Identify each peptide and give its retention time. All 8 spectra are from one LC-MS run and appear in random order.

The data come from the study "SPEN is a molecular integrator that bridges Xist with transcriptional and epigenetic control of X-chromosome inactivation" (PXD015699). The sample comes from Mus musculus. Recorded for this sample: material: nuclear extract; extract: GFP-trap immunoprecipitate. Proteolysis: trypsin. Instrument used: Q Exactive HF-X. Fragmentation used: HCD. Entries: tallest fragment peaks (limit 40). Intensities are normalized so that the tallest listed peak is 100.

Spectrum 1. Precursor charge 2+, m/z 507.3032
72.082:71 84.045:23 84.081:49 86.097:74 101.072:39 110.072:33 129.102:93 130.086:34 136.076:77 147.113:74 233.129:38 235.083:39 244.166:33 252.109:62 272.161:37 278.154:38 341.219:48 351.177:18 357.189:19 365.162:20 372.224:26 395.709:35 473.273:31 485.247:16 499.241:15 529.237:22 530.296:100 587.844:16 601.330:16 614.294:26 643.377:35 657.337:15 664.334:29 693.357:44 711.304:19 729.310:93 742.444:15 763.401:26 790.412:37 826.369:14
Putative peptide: SALVSSKPPK (secure)
Peak assignments: y(1) at 147.113, y(2) at 244.166, y(3) at 341.219, y(6) at 643.377, y(7) at 742.444, b(3) at 272.161, y(1)-18 at 129.102, y(1)-17 at 130.086, imm(V) at 72.082, imm(K-17) at 84.081, imm(L/I) at 86.097
RT (min): 22.2

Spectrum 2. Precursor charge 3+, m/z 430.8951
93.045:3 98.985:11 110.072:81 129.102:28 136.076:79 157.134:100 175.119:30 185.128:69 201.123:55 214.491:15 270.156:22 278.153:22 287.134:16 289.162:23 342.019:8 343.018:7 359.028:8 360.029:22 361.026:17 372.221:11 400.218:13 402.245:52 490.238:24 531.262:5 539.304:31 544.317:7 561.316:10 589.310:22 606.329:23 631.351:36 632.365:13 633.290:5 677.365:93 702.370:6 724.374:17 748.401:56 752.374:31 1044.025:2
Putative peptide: AFRDVYHLNR (secure)
Peak assignments: y(1) at 175.119, y(2) at 289.162, y(3) at 402.245, y(4) at 539.304, y(4)^2+ at 270.156, y(5) at 702.370, b(4) at 490.238, b(5) at 589.310, b(6) at 752.374, a(5) at 561.316, a(6) at 724.374, imm(H) at 110.072, imm(Y) at 136.076
RT (min): 32.9

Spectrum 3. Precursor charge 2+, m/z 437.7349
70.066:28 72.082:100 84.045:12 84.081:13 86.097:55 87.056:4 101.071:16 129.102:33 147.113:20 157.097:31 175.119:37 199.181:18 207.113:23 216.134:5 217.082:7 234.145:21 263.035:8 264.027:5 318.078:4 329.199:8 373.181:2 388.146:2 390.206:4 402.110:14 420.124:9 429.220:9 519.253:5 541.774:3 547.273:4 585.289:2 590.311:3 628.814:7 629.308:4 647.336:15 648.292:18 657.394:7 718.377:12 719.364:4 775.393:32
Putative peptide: VGAGDSQLK (secure)
Peak assignments: y(1) at 147.113, y(5) at 590.311, y(6) at 647.336, y(7) at 718.377, y(8) at 775.393, b(2) at 157.097, a(2) at 129.102, p-17^2+ at 429.220, int. GDSQ at 388.146, imm(V) at 72.082, imm(Q-17) at 84.045, imm(K-17) at 84.081, imm(L/I) at 86.097, imm(Q) at 101.071
RT (min): 22.4

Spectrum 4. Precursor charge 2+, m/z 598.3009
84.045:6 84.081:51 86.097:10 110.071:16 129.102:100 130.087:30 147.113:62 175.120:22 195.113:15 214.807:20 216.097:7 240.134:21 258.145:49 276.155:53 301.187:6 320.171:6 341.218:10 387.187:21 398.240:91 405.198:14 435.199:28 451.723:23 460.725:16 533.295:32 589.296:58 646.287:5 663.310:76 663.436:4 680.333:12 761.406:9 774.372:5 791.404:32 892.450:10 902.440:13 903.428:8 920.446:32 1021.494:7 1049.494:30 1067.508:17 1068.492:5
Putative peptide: RYDLDKEEK (secure)
Peak assignments: y(1) at 147.113, y(2) at 276.155, y(3) at 405.198, y(4) at 533.295, y(6) at 761.406, b(2) at 320.171, b(3) at 435.199, b(5) at 663.310, b(6) at 791.404, b(7) at 920.446, b(7)^2+ at 460.725, b(8) at 1049.494, y(1)-18 at 129.102, y(1)-17 at 130.087, y(2)-18 at 258.145, y(3)-18 at 387.187, y(8)-18 at 1021.494, b(5)-17 at 646.287, b(6)-17 at 774.372, b(7)-18 at 902.440, b(7)-17 at 903.428, b(7)-18^2+ at 451.723, a(7) at 892.450, p-18^2+ at 589.296, imm(E-18) at 84.045, imm(K-17) at 84.081, imm(L/I) at 86.097
RT (min): 19.8

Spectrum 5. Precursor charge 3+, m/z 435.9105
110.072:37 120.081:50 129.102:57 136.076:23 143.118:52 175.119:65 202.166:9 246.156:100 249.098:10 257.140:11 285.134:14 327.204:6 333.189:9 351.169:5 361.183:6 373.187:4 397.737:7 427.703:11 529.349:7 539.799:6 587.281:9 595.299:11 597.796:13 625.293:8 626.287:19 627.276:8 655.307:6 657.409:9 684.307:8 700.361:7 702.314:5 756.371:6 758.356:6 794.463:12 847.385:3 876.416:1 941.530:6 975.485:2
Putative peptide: VQHFHQQLLR (secure)
Peak assignments: y(1) at 175.119, y(4) at 529.349, y(5) at 657.409, y(6) at 794.463, y(6)^2+ at 397.737, y(7) at 941.530, y(8)^2+ at 539.799, imm(H) at 110.072, imm(F) at 120.081
RT (min): 27.4

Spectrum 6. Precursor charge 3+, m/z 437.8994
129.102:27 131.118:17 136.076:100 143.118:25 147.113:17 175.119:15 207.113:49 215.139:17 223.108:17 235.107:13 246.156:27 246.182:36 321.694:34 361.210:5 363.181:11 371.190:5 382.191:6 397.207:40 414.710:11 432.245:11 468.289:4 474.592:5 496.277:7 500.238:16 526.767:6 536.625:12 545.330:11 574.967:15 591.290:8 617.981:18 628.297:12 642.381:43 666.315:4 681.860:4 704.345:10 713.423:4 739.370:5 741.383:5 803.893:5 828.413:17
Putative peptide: LQEISLQHGMR (secure)
Peak assignments: y(1) at 175.119, y(3) at 363.181, y(4) at 500.238, y(5) at 628.297, y(6) at 741.383, y(7) at 828.413, y(7)^2+ at 414.710, b(3) at 371.190, y(9)-18^2+ at 526.767, y(10)-17^2+ at 591.290
RT (min): 37.8

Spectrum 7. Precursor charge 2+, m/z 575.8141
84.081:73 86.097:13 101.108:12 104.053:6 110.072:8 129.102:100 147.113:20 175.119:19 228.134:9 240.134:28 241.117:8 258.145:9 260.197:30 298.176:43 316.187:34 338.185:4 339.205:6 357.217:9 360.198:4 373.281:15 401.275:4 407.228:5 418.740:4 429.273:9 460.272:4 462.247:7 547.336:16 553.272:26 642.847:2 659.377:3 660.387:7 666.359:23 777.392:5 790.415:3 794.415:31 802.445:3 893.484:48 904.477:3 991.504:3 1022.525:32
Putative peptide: KEVQISQYR (secure)
Peak assignments: y(1) at 175.119, y(2) at 338.185, y(4) at 553.272, y(5) at 666.359, y(6) at 794.415, y(7) at 893.484, y(8) at 1022.525, b(2) at 258.145, b(3) at 357.217, b(7)^2+ at 407.228, y(6)-17 at 777.392, b(2)-18 at 240.134, b(2)-17 at 241.117, b(3)-18 at 339.205, a(1) at 101.108, int. VQ at 228.134, imm(K-17) at 84.081, imm(L/I) at 86.097
RT (min): 26.2

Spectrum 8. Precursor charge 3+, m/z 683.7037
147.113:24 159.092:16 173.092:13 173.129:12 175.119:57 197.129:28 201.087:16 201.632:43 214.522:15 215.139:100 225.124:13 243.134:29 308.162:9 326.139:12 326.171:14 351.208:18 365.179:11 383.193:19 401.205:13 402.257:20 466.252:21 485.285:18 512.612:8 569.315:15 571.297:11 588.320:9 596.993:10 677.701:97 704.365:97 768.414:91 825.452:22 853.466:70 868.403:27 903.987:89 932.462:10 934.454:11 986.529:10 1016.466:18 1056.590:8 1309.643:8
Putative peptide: ELTGLKALYETELADARR (secure)
Peak assignments: y(1) at 175.119, y(3) at 402.257, y(3)^2+ at 201.632, y(5) at 588.320, y(6)^2+ at 351.208, y(8)^2+ at 466.252, y(12)^2+ at 704.365, y(13)^2+ at 768.414, y(15)^2+ at 853.466, y(15)^3+ at 569.315, y(16)^2+ at 903.987, b(2) at 243.134, b(4) at 401.205, y(5)-17 at 571.297, b(2)-18 at 225.124, b(3)-18 at 326.171, b(4)-18 at 383.193, a(2) at 215.139, p-18^3+ at 677.701
RT (min): 61.2